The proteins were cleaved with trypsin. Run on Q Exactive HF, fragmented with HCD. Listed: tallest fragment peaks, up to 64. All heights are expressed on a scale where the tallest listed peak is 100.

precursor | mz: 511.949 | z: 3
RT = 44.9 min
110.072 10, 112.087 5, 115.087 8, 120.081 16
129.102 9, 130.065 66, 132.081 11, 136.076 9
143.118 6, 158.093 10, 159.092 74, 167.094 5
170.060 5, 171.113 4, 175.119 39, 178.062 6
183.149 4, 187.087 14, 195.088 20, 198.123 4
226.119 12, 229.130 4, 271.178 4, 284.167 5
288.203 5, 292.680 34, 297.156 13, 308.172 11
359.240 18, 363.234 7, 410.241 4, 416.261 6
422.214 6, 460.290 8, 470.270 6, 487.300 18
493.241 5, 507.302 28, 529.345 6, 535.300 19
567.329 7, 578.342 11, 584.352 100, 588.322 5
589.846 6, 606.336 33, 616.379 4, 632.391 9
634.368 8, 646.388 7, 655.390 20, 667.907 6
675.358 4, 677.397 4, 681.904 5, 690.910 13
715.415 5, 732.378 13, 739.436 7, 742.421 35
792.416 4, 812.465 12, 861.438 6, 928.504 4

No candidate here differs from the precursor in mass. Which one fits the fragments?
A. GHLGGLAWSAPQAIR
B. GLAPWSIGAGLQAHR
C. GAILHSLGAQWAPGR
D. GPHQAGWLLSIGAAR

Pick A, GHLGGLAWSAPQAIR. The counts of b and y ions that match are 15 for A, 2 for B, 1 for C and 2 for D.

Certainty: 99%
Assignments: immonium H (110.072), immonium R-NH3 (112.087), internal LG-CO (143.118), y1-NH3 (158.093), immonium W (159.092), a2 (167.094), internal LG (171.113), y1 (175.119), b2 (195.088), internal PQ-CO (198.123), internal PQ (226.119), y2-NH3 (271.178), y5-NH3++ (284.167), y2 (288.203), y5++ (292.680), internal APQ (297.156), b3 (308.172), y3 (359.240), internal PQAI (410.241), b5 (422.214), y4-NH3 (470.270), y4 (487.300), a6 (507.302), b6 (535.300), y5-NH3 (567.329), a7 (578.342), y5 (584.352), b7-H2O (588.322), b7 (606.336), y6 (655.390), y7 (742.421), b8 (792.416), b9-H2O (861.438), y8 (928.504)